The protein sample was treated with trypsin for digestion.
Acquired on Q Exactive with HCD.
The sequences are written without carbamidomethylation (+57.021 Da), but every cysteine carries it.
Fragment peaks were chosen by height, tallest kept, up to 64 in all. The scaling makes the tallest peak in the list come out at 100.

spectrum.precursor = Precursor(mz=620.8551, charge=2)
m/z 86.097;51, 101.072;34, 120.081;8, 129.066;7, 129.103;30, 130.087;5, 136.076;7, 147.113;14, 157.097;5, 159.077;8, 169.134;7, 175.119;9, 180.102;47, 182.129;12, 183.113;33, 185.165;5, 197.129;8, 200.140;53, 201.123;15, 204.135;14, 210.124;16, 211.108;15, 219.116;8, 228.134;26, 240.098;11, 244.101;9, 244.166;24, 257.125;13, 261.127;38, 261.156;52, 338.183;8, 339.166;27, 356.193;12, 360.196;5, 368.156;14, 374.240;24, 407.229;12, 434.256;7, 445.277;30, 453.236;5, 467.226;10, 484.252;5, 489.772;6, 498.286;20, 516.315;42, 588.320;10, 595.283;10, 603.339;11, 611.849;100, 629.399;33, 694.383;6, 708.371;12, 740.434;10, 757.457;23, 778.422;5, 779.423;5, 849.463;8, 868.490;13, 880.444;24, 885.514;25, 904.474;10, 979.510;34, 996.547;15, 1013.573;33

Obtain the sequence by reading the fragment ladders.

The precursor ion (m/z 620.8551, charge 2+) has a neutral mass of 1239.696 Da.

Take water plus a proton (19.018) as the start and read the y series from the C-terminus:
y1 147.113: +128.095 = K
y2 204.135: +57.022 = G
y3 261.156: +57.021 = G
y4 374.240: +113.084 = L/I
y5 445.277: +71.037 = A
y6 516.315: +71.038 = A
y7 629.399: +113.084 = L/I
y8 757.457: +128.058 = Q
y9 885.514: +128.057 = Q
y10 1013.573: +128.059 = Q
MH+ - last y ion: 227.13 = a gap that could be A + R, or L/I + N, or Q + V

The b series goes from the N-terminus, and its starting value is a proton (1.007):
b2 228.134: +227.127 = a gap that could be A + R, or L/I + N, or Q + V
b3 356.193: +128.059 = Q
b4 484.252: +128.059 = Q

Combined: [227.127]QQQLAALGGK. These steps give only the mass of each gap. I and L are not distinguished.

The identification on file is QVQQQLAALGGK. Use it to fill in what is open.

- QV: calculated 227.127, observed 227.127
Peptide mass: 1239.694 Da (calculated).

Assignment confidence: 0.99
Peak identities: y1 at 147.113, y2 at 204.135, y3 at 261.156, y4 at 374.240, y5 at 445.277, y6 at 516.315, y7 at 629.399, y8 at 757.457, y9 at 885.514, y10 at 1013.573, b2 at 228.134, b3 at 356.193, b4 at 484.252, y1-H2O at 129.103, y1-NH3 at 130.087, y8-NH3 at 740.434, y9-NH3 at 868.490, y10-NH3 at 996.547, b2-H2O at 210.124, b2-NH3 at 211.108, b3-H2O at 338.183, b3-NH3 at 339.166, b4-NH3 at 467.226, b5-NH3 at 595.283, b6-NH3 at 708.371, b7-H2O at 778.422, b8-H2O at 849.463, a1 at 101.072, a2 at 200.140, precursor-H2O++ at 611.849, int QQ at 257.125, imm L/I at 86.097